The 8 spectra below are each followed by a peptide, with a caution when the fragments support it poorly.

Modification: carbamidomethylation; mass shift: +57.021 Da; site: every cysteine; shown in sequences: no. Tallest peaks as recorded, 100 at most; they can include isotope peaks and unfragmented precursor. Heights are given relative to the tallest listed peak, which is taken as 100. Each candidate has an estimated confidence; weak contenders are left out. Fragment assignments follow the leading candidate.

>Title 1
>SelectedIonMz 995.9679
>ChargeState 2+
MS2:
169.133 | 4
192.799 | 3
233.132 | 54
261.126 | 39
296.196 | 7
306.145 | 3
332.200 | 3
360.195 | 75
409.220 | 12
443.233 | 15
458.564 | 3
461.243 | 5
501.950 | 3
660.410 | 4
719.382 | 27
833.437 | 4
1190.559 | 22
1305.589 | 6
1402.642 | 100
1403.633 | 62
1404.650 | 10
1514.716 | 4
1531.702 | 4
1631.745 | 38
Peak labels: a2 = 233.13, b2 = 261.13, b3-CH4SO = 296.20, a3 = 332.20, b3 = 360.20, y3 = 409.22, b4-H2O = 443.23, b4 = 461.24, y6 = 719.38, y7 = 833.44, y11 = 1190.56, y12 = 1305.59, y13 = 1402.64, y13 isotope = 1403.63, y15 = 1631.75
Best candidate: M(+15.99)IVTQPDGGNENPNVSFR, 0.99

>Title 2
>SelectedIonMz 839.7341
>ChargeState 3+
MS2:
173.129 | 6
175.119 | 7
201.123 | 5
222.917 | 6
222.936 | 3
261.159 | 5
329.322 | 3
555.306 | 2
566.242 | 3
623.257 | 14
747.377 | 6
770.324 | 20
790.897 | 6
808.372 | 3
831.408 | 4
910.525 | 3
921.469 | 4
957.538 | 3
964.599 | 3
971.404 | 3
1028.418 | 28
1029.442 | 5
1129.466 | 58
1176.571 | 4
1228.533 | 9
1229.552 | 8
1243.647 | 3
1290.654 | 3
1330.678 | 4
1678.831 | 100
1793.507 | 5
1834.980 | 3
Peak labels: internal VT-CO = 173.13, y1 = 175.12, internal VT = 201.12, internal FL = 261.16, y6 = 623.26, y7 = 770.32, y9 = 971.40, y10 = 1028.42, y11 = 1129.47, b10 = 1176.57, y12 = 1228.53
Best candidate: FPEKVQQGDFLVTGSNFGCGSSR, 0.90

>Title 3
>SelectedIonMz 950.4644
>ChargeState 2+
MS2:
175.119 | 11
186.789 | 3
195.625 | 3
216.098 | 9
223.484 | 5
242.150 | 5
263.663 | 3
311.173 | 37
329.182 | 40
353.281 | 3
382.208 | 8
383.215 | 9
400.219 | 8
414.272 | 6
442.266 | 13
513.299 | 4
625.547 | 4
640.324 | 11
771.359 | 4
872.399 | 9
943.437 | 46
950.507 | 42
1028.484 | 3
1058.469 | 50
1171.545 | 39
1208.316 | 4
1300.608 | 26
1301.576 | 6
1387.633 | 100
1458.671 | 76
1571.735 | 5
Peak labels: y1 = 175.12, internal SQ = 216.10, internal QL = 242.15, b3-H2O = 311.17, b3 = 329.18, y3 = 383.22, internal SQLA = 400.22, a4 = 414.27, b4 = 442.27, b5 = 513.30, y5 = 640.32, y6 = 771.36, y7 = 872.40, y8 = 943.44, y9 = 1058.47, y10 = 1171.55, y11 = 1300.61, y12 = 1387.63, y13 = 1458.67, y14 = 1571.74
Best candidate: LSQLASELDATMQEAHR, 0.99

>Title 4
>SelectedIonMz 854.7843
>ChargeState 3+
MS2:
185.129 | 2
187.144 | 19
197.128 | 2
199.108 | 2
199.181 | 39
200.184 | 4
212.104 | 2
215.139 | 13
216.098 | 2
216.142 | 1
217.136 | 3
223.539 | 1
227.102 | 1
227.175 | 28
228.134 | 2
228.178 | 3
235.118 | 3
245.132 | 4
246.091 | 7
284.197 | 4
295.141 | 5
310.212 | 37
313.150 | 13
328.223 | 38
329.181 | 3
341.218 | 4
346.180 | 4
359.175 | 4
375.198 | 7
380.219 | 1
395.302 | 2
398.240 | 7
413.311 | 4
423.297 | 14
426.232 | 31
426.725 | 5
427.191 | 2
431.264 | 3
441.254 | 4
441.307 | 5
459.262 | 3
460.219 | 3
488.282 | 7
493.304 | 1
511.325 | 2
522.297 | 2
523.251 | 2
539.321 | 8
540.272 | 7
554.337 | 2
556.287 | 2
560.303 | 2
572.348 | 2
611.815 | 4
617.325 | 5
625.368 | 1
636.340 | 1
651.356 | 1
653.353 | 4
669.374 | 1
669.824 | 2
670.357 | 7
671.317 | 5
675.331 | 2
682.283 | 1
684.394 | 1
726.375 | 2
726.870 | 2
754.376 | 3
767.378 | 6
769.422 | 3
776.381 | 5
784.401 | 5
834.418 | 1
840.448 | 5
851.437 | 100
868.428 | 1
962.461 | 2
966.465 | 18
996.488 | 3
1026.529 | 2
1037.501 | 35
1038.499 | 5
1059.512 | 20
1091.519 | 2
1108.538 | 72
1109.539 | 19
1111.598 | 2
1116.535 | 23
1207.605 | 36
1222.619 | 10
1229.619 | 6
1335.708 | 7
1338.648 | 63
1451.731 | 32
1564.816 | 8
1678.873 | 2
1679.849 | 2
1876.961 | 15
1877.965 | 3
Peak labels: internal IA = 185.13, internal IT-CO = 187.14, internal IT-H2O = 197.13, internal PT = 199.11, a2 = 199.18, a2 isotope = 200.18, internal NP = 212.10, internal IT = 215.14, internal TN = 216.10, internal IT isotope = 216.14, internal IM-CO = 217.14, b2 = 227.18, internal NL = 228.13, b2 isotope = 228.18, internal PH = 235.12, internal IM = 245.13, internal MN = 246.09, internal NPT-H2O = 295.14, b3-H2O = 310.21, internal NPT = 313.15, b3 = 328.22, internal TNL = 329.18, internal NLI = 341.22, internal TIM = 346.18, internal IMN = 359.18, y3 = 375.20, a4 = 413.31, b4-H2O = 423.30, internal PTNL = 426.23, internal NPTN = 427.19, b4 = 441.31, internal ITIM = 459.26, internal TIMN = 460.22, y4 = 488.28, internal PTNLI = 539.32, b5-H2O = 554.34, b5 = 572.35, y5 = 617.33, y12^2 = 669.82, internal PTNLIM = 670.36, y13^2 = 726.38, y13^2 isotope = 726.87, y7-NH3 = 834.42, y7 = 851.44, y8 = 966.47, y9 = 1037.50, y9 isotope = 1038.50, y10-NH3 = 1091.52, y10 = 1108.54, y10 isotope = 1109.54, y11 = 1207.61, y12 = 1338.65, y13 = 1451.73, y14 = 1564.82, y15 = 1678.87, y17 = 1876.96, y17 isotope = 1877.97
Best candidate: LITIMNPTNLIMVAADPHEIAER, 0.99

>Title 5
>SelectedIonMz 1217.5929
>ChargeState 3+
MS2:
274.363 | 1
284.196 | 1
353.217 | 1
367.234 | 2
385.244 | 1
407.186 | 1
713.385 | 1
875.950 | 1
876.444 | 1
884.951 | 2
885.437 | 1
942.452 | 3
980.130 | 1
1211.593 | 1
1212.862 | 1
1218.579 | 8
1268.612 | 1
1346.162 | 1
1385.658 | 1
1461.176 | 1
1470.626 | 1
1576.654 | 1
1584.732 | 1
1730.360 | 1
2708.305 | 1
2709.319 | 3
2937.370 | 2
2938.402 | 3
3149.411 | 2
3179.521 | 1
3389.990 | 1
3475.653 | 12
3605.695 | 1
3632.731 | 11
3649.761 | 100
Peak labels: b3 = 284.20, b4-H2O = 367.23, b4 = 385.24, b7 = 713.39, y15-H2O^2 = 875.95, y15-NH3^2 = 876.44, y15^2 = 884.95, b9 = 942.45, p-H2O^3 = 1211.59, y24-H2O^2 = 1346.16, y26-NH3^2 = 1461.18, y24 = 2709.32, y28-H2O = 3149.41
Best candidate: VAITVNDNDLNTNPQGTDRTTSGQEYIRVTSDR, 0.60

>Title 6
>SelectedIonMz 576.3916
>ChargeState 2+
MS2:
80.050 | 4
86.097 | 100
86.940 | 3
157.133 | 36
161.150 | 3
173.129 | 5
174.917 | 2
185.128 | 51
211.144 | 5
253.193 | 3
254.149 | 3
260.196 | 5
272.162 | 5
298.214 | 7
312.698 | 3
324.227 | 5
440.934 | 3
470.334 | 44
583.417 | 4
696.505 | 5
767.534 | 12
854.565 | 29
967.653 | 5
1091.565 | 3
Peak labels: L/I immonium = 86.10, a2 = 157.13, b2 = 185.13, internal LP = 211.14, internal ALS-H2O = 254.15, y2 = 260.20, internal ALS = 272.16, b3 = 298.21, internal LLP = 324.23, y4 = 470.33, y5 = 583.42, y6 = 696.51, y7 = 767.53, y8 = 854.57, y9 = 967.65
Best candidate: LALSALLPLLK, 0.99

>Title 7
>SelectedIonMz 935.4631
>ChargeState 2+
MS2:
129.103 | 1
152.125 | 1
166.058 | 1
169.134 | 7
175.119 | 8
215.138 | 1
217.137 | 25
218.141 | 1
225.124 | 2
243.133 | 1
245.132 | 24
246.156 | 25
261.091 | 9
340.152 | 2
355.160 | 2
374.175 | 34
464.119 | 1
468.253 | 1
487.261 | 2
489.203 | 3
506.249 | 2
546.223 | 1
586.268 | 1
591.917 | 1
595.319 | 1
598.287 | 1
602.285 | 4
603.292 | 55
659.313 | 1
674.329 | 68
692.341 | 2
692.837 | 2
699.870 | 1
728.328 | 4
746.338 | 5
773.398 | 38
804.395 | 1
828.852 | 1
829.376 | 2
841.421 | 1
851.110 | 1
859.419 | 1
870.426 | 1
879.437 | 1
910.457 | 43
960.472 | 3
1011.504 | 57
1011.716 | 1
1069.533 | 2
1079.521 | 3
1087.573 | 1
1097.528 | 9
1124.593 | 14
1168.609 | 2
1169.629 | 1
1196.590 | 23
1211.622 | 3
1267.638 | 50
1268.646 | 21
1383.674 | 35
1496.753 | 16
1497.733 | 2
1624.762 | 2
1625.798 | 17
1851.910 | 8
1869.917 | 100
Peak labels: y1 = 175.12, internal IT = 215.14, a2 = 217.14, a2 isotope = 218.14, internal EL-H2O = 225.12, internal EL = 243.13, b2 = 245.13, y2 = 246.16, internal ME = 261.09, b3 = 374.18, b4 = 487.26, internal MELD = 489.20, y5-NH3 = 586.27, b5 = 602.29, y5 = 603.29, b6 = 659.31, y6 = 674.33, y13^2 = 692.34, y13^2 isotope = 692.84, b7-H2O = 728.33, b7 = 746.34, y7 = 773.40, y15-H2O^2 = 804.40, b8 = 859.42, y8 = 910.46, b9 = 960.47, y9 = 1011.50, a10 = 1069.53, b10-H2O = 1079.52, b10 = 1097.53, y10 = 1124.59, a11 = 1168.61, b11 = 1196.59, y11 = 1211.62, b12 = 1267.64, b12 isotope = 1268.65, y13 = 1383.67, y14 = 1496.75, b15 = 1624.76, y15 = 1625.80, p = 1869.92
Best candidate: IMELDGSITHVAPMEAR, 0.99

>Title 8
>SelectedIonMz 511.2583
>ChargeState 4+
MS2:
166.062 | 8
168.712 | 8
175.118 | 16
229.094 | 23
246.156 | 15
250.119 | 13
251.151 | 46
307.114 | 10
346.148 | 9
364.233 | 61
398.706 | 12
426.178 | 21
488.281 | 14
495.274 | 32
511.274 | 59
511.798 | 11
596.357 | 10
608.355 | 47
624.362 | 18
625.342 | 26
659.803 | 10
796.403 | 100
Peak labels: y1 = 175.12, internal GGN = 229.09, y2 = 246.16, b2 = 251.15, b3 = 364.23, y7^2 = 398.71, y4 = 488.28, a5 = 596.36, b5 = 624.36, y5 = 625.34, y12^2 = 659.80, y7 = 796.40
Best candidate: IHLM(+15.99)LVGGNYMGNHELAR as its M+1 isotope, 0.90

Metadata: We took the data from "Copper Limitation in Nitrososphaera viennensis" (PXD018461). Sample: Nitrososphaera viennensis EN76. The peptides come from proteins digested with trypsin. Analysis was carried out on Q Exactive Plus. Fragment peaks have been charge-reduced to 1+ wherever their charge could be determined.